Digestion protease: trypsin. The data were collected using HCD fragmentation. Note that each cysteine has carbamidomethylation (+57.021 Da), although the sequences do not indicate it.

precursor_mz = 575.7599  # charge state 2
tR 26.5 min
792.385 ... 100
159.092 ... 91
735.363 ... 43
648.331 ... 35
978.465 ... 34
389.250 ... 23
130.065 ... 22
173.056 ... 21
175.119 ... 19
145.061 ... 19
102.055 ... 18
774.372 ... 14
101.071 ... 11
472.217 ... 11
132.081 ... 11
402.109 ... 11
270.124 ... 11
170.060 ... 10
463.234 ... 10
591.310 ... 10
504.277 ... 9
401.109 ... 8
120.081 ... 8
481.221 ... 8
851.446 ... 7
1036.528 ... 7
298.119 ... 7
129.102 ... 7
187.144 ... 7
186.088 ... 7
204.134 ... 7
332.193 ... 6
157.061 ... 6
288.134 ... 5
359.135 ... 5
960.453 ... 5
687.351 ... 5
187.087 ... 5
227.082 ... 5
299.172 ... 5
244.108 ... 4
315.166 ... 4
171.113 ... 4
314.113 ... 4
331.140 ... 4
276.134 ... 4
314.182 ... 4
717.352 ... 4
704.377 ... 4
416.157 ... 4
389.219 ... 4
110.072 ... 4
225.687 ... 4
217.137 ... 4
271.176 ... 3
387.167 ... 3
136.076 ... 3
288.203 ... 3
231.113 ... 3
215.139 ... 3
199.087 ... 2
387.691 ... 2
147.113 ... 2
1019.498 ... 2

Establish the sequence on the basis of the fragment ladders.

Neutral precursor mass: 1149.505 Da, from m/z 575.7599 at charge 2+.

The y ions, taken from the C-terminus, build up from water plus a proton (19.018):
y1 175.119: +156.101 = R
y2 288.203: +113.084 = L/I
y3 389.250: +101.047 = T
y4 504.277: +115.027 = D
y5 591.310: +87.033 = S
y6 648.331: +57.021 = G
y7 735.363: +87.032 = S
y8 792.385: +57.022 = G
y9 978.465: +186.080 = W
Interval from the last y ion to the full peptide (MH+): 172.05 = possibly D + G (order not shown)

b series, N-terminal residue first, counted from a proton (1.007):
b? 173.056: +172.049 = possibly D + G (order not shown)
b? 359.135: +186.079 = W
b? 416.157: +57.022 = G

Together the steps give <gap 172.049>WGSGSDTLR, with each open stretch written as its mass. L = Leu or Ile.

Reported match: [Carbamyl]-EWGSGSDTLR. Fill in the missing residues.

[Carbamyl]-E accounts for the 172.049 gap (calc. 172.048).
The peptide's calculated mass is 1149.505 Da.

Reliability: 90%
Peaks accounted for:
- 175.119: y1+ +R
- 288.203: y2+ +L
- 389.250: y3+ +T
- 504.277: y4+ +D
- 591.310: y5+ +S
- 648.331: y6+ +G
- 735.363: y7+ +S
- 792.385: y8+ +G
- 978.465: y9+ +W
- 173.056: b1+ +[Carbamyl]-E
- 359.135: b2+ +W
- 416.157: b3+ +G
- 271.176: y2-NH3+
- 717.352: y7-H2O+
- 774.372: y8-H2O+
- 387.691: y8-H2O++
- 960.453: y9-H2O+
- 481.221: y9-NH3++
- 145.061: a1+
- 331.140: a2+
- 187.144: int TL-CO
- 215.139: int TL
- 244.108: int WG
- 102.055: imm(E)
- 159.092: imm(W)